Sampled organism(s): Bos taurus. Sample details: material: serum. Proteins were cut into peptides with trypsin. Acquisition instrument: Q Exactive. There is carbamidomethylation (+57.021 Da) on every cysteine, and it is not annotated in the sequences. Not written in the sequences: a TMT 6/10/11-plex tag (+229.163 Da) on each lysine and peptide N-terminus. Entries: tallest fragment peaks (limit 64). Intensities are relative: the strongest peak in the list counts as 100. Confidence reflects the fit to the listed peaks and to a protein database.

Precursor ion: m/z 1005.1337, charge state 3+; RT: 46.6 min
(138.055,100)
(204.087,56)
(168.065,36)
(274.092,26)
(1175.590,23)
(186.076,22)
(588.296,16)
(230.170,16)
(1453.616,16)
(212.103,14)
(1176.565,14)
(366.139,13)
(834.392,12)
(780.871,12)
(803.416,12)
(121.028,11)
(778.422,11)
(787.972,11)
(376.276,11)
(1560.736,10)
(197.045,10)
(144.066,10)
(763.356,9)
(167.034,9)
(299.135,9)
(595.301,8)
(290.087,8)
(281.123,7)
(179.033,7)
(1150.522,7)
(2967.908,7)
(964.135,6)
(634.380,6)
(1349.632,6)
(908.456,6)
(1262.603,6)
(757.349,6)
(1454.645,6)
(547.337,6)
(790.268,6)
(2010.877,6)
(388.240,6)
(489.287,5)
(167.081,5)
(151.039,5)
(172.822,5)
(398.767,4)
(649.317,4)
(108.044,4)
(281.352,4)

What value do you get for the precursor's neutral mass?
Mass (neutral) 3012.379 Da, computed as (m/z − 1.00728) × 3.

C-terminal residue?
That is lysine (K).

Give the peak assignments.
y10 1175.590
y10 2+ 588.296
cleaved tag 230.170
b12 1453.616
b6 834.392
y14 2+ 780.871
y6 778.422
y1 376.276
y14 1560.736
b5 763.356
internal PNS 299.135
internal PNS-H2O 281.123
b9 1150.522
y4 634.380
y12 1349.632
y11 1262.603
y3 547.337
b2 388.240
b3 489.287
b4 649.317

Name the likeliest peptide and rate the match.
SATCNASTQSSEPNSSPGNESGSGNK (99%)

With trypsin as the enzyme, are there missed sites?
No.

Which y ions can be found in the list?
y1, y3, y4, y6, y10, y11, y12 and y14.

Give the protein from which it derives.
Acidic mammalian chitinase (CHIA, Q95M17), residues 391 to 416.

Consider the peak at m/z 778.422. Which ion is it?
Peak m/z 778.422 -> y6: the last 6 residues (SGSGNK), charge 1+.